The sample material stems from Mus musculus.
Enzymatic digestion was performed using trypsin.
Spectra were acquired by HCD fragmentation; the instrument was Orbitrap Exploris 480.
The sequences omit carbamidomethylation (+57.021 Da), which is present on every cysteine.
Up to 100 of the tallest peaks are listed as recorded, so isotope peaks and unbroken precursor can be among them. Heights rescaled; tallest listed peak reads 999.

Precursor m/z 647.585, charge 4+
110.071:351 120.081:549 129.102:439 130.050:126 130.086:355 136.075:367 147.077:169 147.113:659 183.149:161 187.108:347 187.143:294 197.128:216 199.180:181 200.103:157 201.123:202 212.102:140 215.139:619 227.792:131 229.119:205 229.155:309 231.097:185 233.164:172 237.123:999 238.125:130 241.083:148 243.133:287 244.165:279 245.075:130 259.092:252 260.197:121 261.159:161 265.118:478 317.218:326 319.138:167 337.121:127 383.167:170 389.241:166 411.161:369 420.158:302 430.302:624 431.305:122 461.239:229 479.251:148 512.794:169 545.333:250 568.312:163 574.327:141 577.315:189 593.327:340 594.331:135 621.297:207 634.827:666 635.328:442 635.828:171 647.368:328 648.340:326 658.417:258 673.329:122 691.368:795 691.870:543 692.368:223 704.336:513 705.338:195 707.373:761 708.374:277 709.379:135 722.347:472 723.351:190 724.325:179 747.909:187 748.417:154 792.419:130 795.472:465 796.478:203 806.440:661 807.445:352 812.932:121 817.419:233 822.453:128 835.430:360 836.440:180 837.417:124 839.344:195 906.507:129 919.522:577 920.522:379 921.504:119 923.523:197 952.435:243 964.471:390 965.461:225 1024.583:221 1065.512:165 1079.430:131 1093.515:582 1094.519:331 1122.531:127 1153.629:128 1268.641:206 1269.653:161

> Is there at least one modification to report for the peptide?
No, nothing to report.

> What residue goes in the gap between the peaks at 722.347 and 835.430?
The gap is 113.083, which matches leucine or isoleucine (L/I), residue mass 113.084.

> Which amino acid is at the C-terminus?
Lysine, written K.

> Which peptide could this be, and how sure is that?
GDTHPLTLEEILDETQHLDIGLK
Confidence in the match: 0.99
Could also be: nothing close

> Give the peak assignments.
[(110.07, "immonium H"), (129.10, "y1-H2O"), (130.09, "y1-NH3"), (147.11, "y1"), (187.14, "LT-CO internal"), (197.13, "LT-H2O internal"), (201.12, "LD-CO internal"), (215.14, "LT internal"), (229.12, "LD internal"), (231.10, "ET internal"), (241.08, "EE-H2O internal"), (243.13, "LE internal"), (245.08, "DE internal"), (259.09, "EE internal"), (260.20, "y2"), (317.22, "y3"), (383.17, "a4"), (389.24, "y7-H2O 2+"), (411.16, "b4"), (430.30, "y4"), (431.31, "y4 iso1"), (512.79, "y9 2+"), (545.33, "y5"), (568.31, "y10-H2O 2+"), (577.32, "y10 2+"), (621.30, "b6"), (634.83, "y11 2+"), (635.33, "y11 2+ iso1"), (635.83, "y11 2+ iso2"), (658.42, "y6"), (691.37, "y12 2+"), (691.87, "y12 2+ iso1"), (692.37, "y12 2+ iso2"), (704.34, "b7-H2O"), (705.34, "b7-H2O iso1"), (722.35, "b7"), (723.35, "b7 iso1"), (747.91, "y13 2+"), (748.42, "y13 2+ iso1"), (795.47, "y7"), (796.48, "y7 iso1"), (817.42, "b8-H2O"), (835.43, "b8"), (836.44, "b8 iso1"), (906.51, "y8-NH3"), (923.52, "y8"), (964.47, "b9"), (965.46, "b17 2+"), (1024.58, "y9"), (1093.52, "b10"), (1094.52, "b10 iso1"), (1153.63, "y10"), (1268.64, "y11"), (1269.65, "y11 iso1")]